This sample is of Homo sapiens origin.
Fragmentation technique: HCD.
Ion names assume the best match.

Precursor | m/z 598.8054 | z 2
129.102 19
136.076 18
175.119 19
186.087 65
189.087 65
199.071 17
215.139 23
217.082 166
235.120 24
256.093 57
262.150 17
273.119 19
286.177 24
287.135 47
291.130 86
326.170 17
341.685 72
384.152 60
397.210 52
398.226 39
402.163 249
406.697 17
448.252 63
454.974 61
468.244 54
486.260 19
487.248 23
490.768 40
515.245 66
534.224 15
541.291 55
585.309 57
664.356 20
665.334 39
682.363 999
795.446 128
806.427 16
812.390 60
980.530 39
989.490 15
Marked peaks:
  175.119 y1
  186.087 internal-GQ
  189.087 a2
  199.071 b2-18
  217.082 b2
  235.120 internal-PH
  256.093 b3-18
  262.150 y2
  287.135 internal-TGQ
  341.685 y6^2
  384.152 b4-18
  398.226 y7^2
  402.163 b4
  448.252 y4
  487.248 a5
  490.768 y9^2
  515.245 b5
  541.291 y10^2
  585.309 y5
  664.356 y6-18
  665.334 y6-17
  682.363 y6
  795.446 y7
  980.530 y9
Top candidate: DTGQIPHSVSR
Chance of being right: 0.99
Precursor mass error: +1.4 ppm; Cleavages seen: 8 of 10; Species: Homo sapiens; Neutral mass: 1195.596 Da; Residues the ladder does not order: G3-Q4, S8-V9